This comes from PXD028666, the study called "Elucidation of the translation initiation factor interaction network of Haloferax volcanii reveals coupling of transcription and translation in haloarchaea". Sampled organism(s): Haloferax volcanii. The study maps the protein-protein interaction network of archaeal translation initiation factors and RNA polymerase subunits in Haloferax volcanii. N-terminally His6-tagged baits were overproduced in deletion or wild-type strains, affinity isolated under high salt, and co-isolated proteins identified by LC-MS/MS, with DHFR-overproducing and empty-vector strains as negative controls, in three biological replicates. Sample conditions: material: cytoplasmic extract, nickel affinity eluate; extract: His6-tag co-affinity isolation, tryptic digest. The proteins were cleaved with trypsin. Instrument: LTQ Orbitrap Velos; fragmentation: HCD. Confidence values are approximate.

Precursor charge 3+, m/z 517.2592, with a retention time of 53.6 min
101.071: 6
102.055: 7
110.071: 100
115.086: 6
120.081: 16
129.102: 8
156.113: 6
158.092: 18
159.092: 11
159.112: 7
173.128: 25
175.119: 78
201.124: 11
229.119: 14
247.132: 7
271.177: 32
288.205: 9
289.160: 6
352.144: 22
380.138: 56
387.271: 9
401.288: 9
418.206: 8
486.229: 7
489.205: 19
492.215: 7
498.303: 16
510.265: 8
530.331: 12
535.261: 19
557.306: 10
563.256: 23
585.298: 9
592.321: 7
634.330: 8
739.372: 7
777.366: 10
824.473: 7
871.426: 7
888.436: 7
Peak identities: {"175.119": "y1", "271.177": "y2-NH3", "563.256": "b5", "535.261": "a5", "158.092": "y1-NH3", "530.331": "y4", "777.366": "b7", "401.288": "y3", "288.205": "y2", "888.436": "y7", "871.426": "y7-NH3", "492.215": "b4", "102.055": "Imm-E"}
Sequences that fit:
- DRGYAVDNEELIR, very high, 99%
Modifications: none | Calculated monoisotopic mass: 1548.7532 Da | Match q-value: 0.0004 | Protein: Helix-turn-helix domain-containing protein (FQA18_09180, A0A558GAX7) | Residues: 186-198 | Measured neutral mass: 1548.756 Da